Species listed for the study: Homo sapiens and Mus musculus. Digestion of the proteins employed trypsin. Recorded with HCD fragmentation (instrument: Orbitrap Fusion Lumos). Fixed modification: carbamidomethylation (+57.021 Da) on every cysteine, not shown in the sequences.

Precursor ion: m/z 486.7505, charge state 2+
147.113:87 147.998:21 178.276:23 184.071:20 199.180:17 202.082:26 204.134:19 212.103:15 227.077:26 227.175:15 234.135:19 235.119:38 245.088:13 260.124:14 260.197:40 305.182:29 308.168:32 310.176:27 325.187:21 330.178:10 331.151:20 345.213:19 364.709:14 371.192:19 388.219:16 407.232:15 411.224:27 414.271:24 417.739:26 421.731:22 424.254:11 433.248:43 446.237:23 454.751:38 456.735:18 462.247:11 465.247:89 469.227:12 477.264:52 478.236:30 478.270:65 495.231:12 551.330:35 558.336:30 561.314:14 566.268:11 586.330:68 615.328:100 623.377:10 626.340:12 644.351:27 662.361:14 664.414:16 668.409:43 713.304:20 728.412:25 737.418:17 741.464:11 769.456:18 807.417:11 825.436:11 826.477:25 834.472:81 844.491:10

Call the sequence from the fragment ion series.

At charge 2+, a precursor m/z of 486.7505 gives a neutral mass of 971.486 Da.

y ladder as read from the C-terminus, with water plus a proton (19.018) as the base:
y1 147.113: +128.095 = K
y2 260.197: +113.084 = L/I
y3 407.232: +147.035 = M(+15.99)
y4 478.270: +71.038 = A
y5 615.328: +137.058 = H
y6 728.412: +113.084 = L/I
Spacing between the final y ion and MH+: 244.08 = a gap that may be D + E, or M(+15.99) + P (this step gives no order)

From the N-terminus, the b series, with one proton (1.007) as its origin:
b2 245.088: +244.081 = a gap that may be D + E, or M(+15.99) + P (this step gives no order)
b4 495.231: +250.143 = a gap that may be H + L/I (this step gives no order)
b5 566.268: +71.037 = A
b6 713.304: +147.036 = M(+15.99)
Gap from the last b ion to MH+ - H2O: 241.18 = a gap that may be K + L/I (this step gives no order)

Reading, N- to C-terminus: [gap 244.081]LHAM[Oxidation]LK (unresolved stretches are given as masses). L is written for L/I.

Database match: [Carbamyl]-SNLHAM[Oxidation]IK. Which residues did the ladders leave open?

[Carbamyl]-SN weighs 244.081, for the gap of 244.081.
Whole peptide: calculated 971.486 Da, measured 971.486.

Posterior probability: 85%
Ions assigned: 147.113 [y1+], 227.077 [b2-H2O+], 245.088 [b2+], 260.197 [y2+], 308.168 [y5++], 330.178 [a3+], 364.709 [y6++], 407.232 [y3+], 414.271 [y4-CH4SO+], 421.731 [y7++], 454.751 [precursor-CH4SO++], 478.236 [precursor-NH3++], 478.270 [y4+], 495.231 [b4+], 551.330 [y5-CH4SO+], 566.268 [b5+], 615.328 [y5+], 664.414 [y6-CH4SO+], 713.304 [b6+], 728.412 [y6+], 825.436 [y7-NH3+]